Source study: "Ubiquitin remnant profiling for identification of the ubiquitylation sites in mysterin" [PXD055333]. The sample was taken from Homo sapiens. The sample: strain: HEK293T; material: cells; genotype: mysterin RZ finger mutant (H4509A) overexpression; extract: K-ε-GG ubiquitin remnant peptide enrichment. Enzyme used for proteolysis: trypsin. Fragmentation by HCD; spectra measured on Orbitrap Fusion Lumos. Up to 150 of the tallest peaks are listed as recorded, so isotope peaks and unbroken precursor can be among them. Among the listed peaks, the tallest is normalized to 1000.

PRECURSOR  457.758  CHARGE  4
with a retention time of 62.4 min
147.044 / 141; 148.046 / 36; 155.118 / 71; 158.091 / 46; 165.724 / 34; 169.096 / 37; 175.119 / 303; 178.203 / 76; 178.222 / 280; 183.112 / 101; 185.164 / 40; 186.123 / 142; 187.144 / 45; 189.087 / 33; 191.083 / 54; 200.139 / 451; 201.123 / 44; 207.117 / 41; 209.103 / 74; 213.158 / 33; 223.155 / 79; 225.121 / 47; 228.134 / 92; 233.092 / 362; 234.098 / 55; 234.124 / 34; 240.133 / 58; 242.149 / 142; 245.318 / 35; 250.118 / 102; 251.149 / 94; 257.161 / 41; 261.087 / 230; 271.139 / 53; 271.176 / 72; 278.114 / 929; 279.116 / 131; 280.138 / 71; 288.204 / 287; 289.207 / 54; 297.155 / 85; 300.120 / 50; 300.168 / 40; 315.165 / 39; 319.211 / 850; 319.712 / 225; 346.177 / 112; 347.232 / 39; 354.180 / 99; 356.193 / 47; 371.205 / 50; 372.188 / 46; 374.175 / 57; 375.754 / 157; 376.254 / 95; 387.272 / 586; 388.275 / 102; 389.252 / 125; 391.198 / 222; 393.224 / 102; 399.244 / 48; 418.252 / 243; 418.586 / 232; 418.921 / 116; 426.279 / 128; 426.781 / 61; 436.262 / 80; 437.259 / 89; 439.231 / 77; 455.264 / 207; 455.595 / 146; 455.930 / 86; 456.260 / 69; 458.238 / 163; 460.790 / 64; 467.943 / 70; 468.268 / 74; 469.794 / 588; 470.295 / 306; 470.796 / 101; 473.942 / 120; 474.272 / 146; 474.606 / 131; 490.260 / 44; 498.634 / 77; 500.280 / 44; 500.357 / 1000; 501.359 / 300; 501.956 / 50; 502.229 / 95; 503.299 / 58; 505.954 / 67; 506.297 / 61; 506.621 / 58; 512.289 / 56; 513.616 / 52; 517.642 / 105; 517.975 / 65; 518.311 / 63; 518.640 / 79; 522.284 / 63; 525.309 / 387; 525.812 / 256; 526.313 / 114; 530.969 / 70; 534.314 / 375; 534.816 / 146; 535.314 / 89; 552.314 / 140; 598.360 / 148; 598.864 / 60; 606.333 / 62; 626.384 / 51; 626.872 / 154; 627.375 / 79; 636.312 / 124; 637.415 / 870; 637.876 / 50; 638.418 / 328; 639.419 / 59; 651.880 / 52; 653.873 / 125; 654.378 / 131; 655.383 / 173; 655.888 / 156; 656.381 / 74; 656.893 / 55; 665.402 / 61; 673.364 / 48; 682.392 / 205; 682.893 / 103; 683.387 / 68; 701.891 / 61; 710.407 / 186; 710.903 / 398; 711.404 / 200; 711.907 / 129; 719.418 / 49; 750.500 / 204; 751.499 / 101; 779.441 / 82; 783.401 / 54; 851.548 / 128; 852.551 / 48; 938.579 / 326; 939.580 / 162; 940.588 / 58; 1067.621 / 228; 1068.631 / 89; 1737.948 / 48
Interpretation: YNIQK(gg)ESTLHLVLR
Confidence in the match: 99%
Modifications: a diglycine remnant of ubiquitin on K5
Molecular formula: C81H134N24O24
Monoisotopic mass: 1827.0003 Da
Bonds covered: 12 of 13
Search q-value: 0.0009
Observed mass: 1827.003 Da
Residues the ladder does not order: Y1-N2
Fragment ions:
500.357 y4
278.114 b2
637.415 y5
319.211 y5++
469.794 y8++
387.272 y3
200.139 int. NI-CO
710.903 y11-NH3++
525.309 y9-H2O++
534.314 y9++
638.418 y5 13C
938.579 y8
470.295 y8++ 13C
175.119 y1
501.359 y4 13C
288.204 y2
525.812 y9-H2O++ 13C
261.087 b2-NH3
1067.621 y9
319.712 y5++ 13C
391.198 b3
750.500 y6
711.404 y11-NH3++ 13C
710.407 y11-H2O++
655.383 y10++
939.580 y8 13C
375.754 y6++
655.888 y10++ 13C
534.816 y9++ 13C
242.149 int. IQ
279.116 b2 13C
711.907 y11-NH3++ 13C2
851.548 y7
426.279 y7++
526.313 y9-H2O++ 13C2
517.642 y12+++
388.275 y3 13C
250.118 a2
751.499 y6 13C
470.796 y8++ 13C2
354.180 int. K(gg)E-H2O
376.254 y6++ 13C
502.229 b4-NH3
251.149 int. LH
228.134 int. NI
437.259 y10+++
535.314 y9++ 13C2
1068.631 y9 13C
223.155 int. LH-CO
439.231 int. STLH
271.176 y2-NH3
517.975 y12+++ 13C
460.790 y8-H2O++
518.311 y12+++ 13C2
426.781 y7++ 13C
639.419 y5 13C2
940.588 y8 13C2
374.175 b3-NH3
289.207 y2 13C
371.205 int. QK(gg)
719.418 y11++
852.551 y7 13C
356.193 int. NIQ
158.091 y1-NH3
372.188 int. K(gg)E
185.164 int. LV-CO
189.087 int. ST
213.158 int. LV